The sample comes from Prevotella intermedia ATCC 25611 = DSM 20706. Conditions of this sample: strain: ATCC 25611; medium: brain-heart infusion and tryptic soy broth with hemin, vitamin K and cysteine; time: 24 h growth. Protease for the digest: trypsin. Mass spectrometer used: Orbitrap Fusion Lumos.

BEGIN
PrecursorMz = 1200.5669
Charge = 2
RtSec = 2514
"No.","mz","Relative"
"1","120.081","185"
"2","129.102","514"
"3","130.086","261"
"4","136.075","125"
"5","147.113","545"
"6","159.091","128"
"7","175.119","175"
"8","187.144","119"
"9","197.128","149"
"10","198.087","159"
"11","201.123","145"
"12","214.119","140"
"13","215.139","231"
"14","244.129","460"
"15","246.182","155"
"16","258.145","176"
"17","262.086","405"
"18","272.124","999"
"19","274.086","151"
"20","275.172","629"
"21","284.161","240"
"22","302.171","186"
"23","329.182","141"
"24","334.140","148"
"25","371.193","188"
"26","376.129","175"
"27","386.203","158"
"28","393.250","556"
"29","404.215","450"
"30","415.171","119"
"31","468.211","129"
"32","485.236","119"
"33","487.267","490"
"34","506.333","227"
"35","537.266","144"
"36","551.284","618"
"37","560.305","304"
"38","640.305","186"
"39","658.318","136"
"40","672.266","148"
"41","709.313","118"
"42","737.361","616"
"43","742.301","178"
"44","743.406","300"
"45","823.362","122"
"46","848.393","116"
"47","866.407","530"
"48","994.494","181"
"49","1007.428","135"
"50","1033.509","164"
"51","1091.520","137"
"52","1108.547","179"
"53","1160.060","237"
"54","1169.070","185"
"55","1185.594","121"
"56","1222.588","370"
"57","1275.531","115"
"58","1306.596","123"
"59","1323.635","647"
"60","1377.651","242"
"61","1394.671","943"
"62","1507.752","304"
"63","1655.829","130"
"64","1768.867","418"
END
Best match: DGVVNM(ox)GGFIATNNKEWFEGAK - 99%
Modifications: oxidation on M6
Backbone bonds with an ion: 16 of 21
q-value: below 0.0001
Observed mass: 2399.119 Da
Peak annotations:
mz,ion
147.113,y1
275.172,y3
404.215,y4
551.284,y5
737.361,y6
866.407,y7
994.494,y8
1108.547,y9
1222.588,y10
1323.635,y11
1394.671,y12
1507.752,y13
1768.867,y16
272.124,b3
371.193,b4
485.236,b5
129.102,y1-H2O
130.086,y1-NH3
201.123,y2-NH3
258.145,y3-NH3
386.203,y4-H2O
848.393,y7-H2O
1091.520,y9-NH3
1306.596,y11-NH3
1377.651,y12-NH3
468.211,b5-NH3
672.266,b7-NH3
244.129,a3
214.119,internal-VN
262.086,internal-NM(ox)
334.140,internal-FEG
376.129,internal-NM(ox)GG
120.081,imm(F)
159.091,imm(W)